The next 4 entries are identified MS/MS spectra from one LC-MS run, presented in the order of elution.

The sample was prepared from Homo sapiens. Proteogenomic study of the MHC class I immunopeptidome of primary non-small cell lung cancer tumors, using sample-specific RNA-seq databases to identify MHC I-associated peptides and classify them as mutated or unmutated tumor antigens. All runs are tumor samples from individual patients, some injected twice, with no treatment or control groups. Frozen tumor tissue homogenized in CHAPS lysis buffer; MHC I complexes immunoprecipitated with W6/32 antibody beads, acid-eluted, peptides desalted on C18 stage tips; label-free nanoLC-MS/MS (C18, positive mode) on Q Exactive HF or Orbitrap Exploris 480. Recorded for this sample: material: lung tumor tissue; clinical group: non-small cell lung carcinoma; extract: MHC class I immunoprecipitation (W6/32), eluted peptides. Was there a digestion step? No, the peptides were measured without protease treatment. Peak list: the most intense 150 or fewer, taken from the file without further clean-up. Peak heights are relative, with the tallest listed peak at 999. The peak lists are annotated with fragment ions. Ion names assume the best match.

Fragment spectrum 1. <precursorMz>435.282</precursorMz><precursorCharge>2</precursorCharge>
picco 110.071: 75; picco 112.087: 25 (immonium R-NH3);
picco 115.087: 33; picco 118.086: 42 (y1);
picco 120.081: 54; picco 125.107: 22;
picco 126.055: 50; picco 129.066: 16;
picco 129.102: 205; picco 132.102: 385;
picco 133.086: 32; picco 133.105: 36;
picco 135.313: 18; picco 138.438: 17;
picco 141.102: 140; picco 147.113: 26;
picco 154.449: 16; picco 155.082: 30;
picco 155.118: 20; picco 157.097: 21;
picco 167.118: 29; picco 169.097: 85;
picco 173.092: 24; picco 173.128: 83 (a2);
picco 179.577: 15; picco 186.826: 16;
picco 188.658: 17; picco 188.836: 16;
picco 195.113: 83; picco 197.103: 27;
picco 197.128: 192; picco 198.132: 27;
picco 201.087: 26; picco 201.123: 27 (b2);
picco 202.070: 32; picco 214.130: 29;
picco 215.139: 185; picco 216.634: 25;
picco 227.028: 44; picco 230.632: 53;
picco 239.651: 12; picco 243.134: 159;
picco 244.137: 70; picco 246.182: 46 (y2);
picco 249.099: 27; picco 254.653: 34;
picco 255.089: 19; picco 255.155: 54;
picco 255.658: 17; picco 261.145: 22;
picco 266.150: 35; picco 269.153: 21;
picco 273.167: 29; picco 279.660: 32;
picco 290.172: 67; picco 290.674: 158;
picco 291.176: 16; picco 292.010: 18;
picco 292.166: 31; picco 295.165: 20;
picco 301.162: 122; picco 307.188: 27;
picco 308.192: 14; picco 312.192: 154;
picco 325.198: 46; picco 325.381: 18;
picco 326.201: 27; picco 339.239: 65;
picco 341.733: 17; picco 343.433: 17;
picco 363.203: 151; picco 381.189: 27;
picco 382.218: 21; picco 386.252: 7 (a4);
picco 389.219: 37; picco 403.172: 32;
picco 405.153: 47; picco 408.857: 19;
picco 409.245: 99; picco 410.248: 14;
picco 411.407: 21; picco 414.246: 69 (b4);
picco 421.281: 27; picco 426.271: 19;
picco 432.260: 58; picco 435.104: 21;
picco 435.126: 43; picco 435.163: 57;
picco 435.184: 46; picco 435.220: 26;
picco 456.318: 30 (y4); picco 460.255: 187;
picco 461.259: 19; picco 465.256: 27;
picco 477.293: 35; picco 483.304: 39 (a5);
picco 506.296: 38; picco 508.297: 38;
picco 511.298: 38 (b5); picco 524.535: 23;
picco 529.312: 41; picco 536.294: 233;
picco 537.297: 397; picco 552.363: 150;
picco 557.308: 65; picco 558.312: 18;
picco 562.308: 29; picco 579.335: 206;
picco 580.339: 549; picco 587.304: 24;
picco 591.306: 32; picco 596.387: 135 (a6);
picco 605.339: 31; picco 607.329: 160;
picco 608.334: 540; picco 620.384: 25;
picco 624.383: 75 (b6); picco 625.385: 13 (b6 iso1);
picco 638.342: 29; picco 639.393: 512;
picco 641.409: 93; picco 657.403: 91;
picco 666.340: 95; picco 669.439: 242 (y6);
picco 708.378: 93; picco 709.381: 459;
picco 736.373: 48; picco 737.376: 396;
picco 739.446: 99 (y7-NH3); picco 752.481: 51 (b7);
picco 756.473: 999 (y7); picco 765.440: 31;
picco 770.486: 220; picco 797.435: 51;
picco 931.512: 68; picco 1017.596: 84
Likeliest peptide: LSGRPLKV
ID confidence: confident
Alternatives: none found
Calculated mass: 868.5494 Da
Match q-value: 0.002

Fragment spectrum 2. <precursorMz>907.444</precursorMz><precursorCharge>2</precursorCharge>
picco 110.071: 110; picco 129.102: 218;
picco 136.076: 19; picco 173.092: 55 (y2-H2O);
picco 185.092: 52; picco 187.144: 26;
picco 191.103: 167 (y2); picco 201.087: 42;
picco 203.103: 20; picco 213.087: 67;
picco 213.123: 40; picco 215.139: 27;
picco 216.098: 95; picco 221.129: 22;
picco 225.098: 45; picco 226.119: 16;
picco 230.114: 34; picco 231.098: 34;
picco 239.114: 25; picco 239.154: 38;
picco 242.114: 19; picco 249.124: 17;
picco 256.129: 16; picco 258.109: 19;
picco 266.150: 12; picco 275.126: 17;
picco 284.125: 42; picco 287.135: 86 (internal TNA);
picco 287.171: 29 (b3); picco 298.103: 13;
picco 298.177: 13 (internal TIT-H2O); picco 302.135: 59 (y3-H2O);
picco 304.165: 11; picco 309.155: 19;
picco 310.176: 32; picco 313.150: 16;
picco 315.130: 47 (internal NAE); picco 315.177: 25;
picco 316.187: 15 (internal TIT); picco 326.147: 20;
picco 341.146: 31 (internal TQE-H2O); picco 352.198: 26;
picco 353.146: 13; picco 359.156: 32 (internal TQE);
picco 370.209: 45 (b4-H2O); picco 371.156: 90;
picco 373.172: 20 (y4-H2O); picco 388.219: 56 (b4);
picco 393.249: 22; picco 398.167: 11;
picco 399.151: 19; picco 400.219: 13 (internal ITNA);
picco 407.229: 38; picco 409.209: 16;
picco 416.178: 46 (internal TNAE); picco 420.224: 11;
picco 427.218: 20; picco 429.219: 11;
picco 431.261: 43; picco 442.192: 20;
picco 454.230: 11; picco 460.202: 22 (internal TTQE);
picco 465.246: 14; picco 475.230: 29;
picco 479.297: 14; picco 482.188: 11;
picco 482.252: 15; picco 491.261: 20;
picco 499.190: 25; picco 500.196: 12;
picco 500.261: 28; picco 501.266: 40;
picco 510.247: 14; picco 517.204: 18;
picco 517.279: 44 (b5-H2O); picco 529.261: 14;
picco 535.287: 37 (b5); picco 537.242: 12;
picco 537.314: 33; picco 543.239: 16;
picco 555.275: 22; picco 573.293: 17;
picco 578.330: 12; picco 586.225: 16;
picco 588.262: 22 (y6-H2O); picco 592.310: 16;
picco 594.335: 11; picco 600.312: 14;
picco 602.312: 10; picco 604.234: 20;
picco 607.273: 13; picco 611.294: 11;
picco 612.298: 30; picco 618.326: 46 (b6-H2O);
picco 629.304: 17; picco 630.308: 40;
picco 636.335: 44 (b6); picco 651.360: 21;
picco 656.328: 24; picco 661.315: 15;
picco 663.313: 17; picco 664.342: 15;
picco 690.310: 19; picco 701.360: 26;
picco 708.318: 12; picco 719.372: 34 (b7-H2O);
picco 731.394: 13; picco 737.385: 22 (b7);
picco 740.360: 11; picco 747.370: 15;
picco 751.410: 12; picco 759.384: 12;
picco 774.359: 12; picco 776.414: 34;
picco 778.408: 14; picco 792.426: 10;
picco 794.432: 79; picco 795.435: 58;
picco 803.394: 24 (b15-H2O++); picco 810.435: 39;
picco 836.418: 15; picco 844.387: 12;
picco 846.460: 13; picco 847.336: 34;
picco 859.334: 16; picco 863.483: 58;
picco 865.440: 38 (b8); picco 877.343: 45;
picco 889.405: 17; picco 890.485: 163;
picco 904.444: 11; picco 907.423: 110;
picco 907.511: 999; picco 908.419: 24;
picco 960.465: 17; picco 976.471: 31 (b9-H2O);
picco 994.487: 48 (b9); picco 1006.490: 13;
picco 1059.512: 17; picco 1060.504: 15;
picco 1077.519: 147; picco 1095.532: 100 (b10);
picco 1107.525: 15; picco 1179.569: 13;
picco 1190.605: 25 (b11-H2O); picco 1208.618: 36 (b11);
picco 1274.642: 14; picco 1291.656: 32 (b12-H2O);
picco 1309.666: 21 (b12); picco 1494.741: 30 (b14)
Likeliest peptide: ASKTFTTQETITNAETA
ID confidence: confident
Alternatives: none found
Calculated mass: 1812.8741 Da
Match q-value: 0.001

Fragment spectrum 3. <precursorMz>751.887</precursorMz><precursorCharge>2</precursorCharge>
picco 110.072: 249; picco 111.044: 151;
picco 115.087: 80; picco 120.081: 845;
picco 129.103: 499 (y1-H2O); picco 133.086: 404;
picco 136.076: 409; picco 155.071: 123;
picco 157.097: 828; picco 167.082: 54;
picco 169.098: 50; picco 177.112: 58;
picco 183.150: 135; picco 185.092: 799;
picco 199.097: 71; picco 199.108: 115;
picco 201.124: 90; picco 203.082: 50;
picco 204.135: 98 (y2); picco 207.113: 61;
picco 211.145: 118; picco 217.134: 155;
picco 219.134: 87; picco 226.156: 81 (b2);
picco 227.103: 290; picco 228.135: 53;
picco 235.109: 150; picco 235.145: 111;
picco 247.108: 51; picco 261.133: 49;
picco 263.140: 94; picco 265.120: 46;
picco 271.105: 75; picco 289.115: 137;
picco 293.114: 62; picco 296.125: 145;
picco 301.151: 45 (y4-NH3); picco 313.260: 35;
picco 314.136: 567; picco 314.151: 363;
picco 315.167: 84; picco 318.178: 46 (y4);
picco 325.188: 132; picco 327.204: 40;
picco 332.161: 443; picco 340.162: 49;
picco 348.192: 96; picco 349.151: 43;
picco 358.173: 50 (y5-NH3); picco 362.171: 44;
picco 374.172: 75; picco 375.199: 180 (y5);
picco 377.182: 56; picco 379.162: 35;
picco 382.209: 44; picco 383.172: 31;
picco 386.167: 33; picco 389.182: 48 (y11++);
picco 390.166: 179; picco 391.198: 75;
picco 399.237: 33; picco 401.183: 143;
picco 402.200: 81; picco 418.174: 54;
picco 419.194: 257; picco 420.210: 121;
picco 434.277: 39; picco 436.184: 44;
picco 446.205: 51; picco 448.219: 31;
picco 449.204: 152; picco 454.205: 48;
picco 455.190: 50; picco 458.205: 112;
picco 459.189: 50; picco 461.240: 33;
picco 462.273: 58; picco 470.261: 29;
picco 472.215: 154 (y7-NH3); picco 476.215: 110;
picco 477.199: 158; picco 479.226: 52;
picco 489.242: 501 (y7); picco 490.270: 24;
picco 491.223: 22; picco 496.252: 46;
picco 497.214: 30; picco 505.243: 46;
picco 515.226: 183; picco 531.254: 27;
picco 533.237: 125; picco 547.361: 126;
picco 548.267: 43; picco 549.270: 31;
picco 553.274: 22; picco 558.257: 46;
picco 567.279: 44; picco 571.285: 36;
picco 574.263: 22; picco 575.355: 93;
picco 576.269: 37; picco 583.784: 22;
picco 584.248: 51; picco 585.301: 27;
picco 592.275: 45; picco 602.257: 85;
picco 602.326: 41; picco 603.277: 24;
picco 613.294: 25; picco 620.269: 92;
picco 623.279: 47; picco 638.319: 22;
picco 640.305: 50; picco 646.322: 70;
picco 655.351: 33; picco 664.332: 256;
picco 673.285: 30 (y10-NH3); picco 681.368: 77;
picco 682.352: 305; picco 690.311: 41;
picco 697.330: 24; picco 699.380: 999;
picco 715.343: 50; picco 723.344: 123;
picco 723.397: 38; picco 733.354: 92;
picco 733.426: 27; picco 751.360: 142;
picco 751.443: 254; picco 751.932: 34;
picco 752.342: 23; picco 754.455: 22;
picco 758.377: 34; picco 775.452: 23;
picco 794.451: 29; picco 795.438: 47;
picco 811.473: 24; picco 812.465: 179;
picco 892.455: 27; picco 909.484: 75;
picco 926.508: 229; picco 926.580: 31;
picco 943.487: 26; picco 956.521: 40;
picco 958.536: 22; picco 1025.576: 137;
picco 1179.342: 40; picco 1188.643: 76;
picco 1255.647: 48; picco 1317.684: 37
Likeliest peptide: KPAATTRSSGGGGGGGGK
ID confidence: fairly confident
Alternatives: none found
Calculated mass: 1501.7597 Da
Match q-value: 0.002

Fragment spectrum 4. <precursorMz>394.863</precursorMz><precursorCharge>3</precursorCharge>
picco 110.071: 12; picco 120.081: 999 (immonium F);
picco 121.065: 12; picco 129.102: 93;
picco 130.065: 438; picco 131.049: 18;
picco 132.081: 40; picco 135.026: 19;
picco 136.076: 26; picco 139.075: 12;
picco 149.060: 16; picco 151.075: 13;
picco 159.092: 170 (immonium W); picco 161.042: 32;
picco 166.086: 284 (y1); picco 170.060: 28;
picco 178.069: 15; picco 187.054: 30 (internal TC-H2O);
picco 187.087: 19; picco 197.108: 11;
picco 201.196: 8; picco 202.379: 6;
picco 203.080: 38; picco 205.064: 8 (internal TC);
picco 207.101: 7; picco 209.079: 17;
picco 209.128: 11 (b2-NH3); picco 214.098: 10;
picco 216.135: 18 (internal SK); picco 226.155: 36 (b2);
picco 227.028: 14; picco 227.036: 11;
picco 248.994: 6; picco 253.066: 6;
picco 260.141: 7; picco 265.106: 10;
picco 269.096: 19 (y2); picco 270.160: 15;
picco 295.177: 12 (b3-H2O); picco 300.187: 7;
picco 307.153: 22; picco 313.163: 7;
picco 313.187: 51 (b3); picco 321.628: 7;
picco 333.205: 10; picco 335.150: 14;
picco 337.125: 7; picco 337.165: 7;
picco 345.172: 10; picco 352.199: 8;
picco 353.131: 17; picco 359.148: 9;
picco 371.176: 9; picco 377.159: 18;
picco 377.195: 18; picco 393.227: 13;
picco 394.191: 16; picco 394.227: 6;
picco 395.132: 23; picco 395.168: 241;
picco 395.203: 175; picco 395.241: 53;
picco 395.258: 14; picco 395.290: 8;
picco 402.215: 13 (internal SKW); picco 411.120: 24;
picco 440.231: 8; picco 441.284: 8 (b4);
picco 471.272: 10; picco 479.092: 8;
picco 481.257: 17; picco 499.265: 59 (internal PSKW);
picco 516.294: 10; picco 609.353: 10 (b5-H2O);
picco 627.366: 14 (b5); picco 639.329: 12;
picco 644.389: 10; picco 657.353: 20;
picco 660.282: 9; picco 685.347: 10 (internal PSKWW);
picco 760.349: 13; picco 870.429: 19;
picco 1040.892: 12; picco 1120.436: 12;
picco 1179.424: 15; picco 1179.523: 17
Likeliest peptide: KPSKWWTCF
ID confidence: fairly confident
Alternatives: KPSWKWTCF [doubtful]
Calculated mass: 1181.5692 Da
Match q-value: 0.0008